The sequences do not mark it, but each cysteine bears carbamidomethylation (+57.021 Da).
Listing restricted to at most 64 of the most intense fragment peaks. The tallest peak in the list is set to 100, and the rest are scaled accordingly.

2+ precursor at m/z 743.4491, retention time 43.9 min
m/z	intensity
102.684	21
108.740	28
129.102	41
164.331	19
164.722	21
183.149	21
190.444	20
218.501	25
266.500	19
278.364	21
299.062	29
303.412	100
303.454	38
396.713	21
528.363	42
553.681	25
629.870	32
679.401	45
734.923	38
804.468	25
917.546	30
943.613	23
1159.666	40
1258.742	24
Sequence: KVVNQLFEKRPK [99%]
Modified residues: none
Chemical formula: C68H116N20O17
Monoisotopic mass: 1484.8827 Da
Intensity explained: 42%
Bonds covered: 6 of 11
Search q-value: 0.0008
From protein: 60S ribosomal protein L7a (Dvir\GJ16679, B4M825)
Neutral mass: 1484.884 Da
Order not fixed by the main ion series: N4-Q5, F7-E8, K9-K12
Explained peaks: y1-H2O 129.102, y4 528.363, y10++ 629.870, y11++ 679.401, p-NH3++ 734.923, y6 804.468, y7 917.546, y9 1159.666, y10 1258.742

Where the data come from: The analysed material came from Drosophila virilis. Sample details: treatment: FLAG pull-down of MSL2vir-FLAG; extract: anti-FLAG affinity purification, on-bead tryptic digest. The peptides come from proteins digested with trypsin. Spectra were recorded on Q Exactive HF using HCD fragmentation.